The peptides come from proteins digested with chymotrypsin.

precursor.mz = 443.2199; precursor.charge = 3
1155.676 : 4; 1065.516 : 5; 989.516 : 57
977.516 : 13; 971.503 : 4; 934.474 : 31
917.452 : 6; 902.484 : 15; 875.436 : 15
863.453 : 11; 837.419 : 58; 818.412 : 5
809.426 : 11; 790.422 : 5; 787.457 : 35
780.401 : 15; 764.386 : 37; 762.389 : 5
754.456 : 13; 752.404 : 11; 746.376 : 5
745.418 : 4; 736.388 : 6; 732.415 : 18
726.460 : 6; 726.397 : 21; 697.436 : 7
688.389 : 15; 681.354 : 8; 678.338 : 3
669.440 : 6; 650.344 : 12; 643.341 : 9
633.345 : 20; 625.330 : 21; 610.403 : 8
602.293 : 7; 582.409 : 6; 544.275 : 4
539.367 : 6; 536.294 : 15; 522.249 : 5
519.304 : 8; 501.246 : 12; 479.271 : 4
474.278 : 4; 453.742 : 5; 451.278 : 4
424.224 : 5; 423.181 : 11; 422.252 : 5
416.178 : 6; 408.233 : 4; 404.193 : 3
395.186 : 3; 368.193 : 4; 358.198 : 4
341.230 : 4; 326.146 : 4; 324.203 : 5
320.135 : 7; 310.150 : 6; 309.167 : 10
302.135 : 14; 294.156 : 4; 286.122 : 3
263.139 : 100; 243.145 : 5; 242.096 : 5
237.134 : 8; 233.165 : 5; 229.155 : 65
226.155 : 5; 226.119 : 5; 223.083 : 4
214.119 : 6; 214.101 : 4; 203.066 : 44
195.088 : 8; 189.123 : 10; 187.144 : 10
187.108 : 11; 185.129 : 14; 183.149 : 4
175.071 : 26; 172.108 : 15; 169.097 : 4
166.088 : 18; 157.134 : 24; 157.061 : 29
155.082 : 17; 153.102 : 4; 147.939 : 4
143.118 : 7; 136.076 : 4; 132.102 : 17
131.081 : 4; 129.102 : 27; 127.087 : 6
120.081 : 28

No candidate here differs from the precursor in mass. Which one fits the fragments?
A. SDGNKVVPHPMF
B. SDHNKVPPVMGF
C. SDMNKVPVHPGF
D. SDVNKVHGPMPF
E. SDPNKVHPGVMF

D - SDVNKVHGPMPF. Matched b and y ions stand at 3 for A, 3 for B, 3 for C, 11 for D and 3 for E.

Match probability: 99%
Interpreted peaks: 120.08 [imm. F], 166.09 [y1], 175.07 [a2], 203.07 [b2], 263.14 [y2], 286.12 [int. GPM], 294.16 [int. VHG], 302.14 [b3], 416.18 [b4], 422.25 [int. KVHG], 423.18 [int. HGPM], 479.27 [int. NKVH], 544.28 [b5], 625.33 [b6-H2O], 643.34 [b6], 752.40 [a7], 762.39 [b7-H2O], 780.40 [b7], 809.43 [a8], 837.42 [b8], 917.45 [b9-NH3], 934.47 [b9], 1065.52 [b10]